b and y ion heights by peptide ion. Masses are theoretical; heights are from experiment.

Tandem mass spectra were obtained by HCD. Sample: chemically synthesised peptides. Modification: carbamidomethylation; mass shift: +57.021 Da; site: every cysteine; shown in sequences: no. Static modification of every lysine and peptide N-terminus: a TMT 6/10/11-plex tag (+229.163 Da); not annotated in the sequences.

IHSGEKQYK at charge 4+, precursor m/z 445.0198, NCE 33
(240.6602, 64) [b2(2+)];
(270.1732, 18) [y2(2+)];
(284.1762, 33) [b3(2+)];
(312.6870, 25) [b4(2+)];
(343.2543, 49) [b1];
(370.8939, 57) [b6(3+)];
(376.2757, 100) [y1];
(377.2083, 31) [b5(2+)];
(404.2447, 20) [y6(3+)];
(413.5801, 39) [b7(3+)];
(480.3132, 50) [b2];
(512.8314, 48) [y4(2+)];
(539.3391, 61) [y2];
(555.8372, 30) [b6(2+)];
(577.3527, 16) [y5(2+)];
(605.8635, 74) [y6(2+)];
(619.8665, 9) [b7(2+)];
(649.3795, 72) [y7(2+)];
(667.3976, 27) [y3]

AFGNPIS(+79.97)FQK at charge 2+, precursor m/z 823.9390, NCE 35
(301.2073, 56) [b1];
(376.2757, 59) [y1];
(448.2757, 28) [b2];
(504.3343, 17) [y2];
(505.2972, 28) [b3];
(619.3401, 100) [b4];
(651.4027, 23) [y3];
(716.3929, 8) [b5];
(829.4769, 16) [b6];
(1028.5380, 4) [y6]

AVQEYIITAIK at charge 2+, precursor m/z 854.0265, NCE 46
(301.2073, 100) [b1];
(376.2757, 44) [y1];
(400.2757, 54) [b2];
(489.3598, 16) [y2];
(528.3343, 48) [b3];
(560.3969, 12) [y3];
(657.3769, 84) [b4];
(661.4446, 13) [y4];
(774.5287, 5) [y5];
(820.4402, 48) [b5];
(887.6127, 1) [y6];
(933.5243, 16) [b6];
(1046.6084, 4) [b7]

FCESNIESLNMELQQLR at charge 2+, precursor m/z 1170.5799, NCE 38
(175.1190, 70) [y1];
(288.2030, 12) [y2];
(377.2386, 78) [b1];
(416.2616, 15) [y3];
(537.2693, 54) [b2];
(544.3202, 17) [y4];
(657.4042, 55) [y5];
(666.3119, 64) [b3];
(753.3439, 37) [b4];
(786.4468, 15) [y6];
(867.3868, 100) [b5];
(917.4873, 16) [y7];
(980.4709, 43) [b6];
(1031.5303, 21) [y8];
(1109.5134, 42) [b7];
(1144.6143, 9) [y9];
(1196.5455, 25) [b8];
(1231.6464, 38) [y10];
(1309.6295, 8) [b9];
(1360.6890, 18) [y11];
(1423.6725, 11) [b10];
(1473.7729, 7) [y12];
(1587.8159, 7) [y13];
(1674.8479, 8) [y14]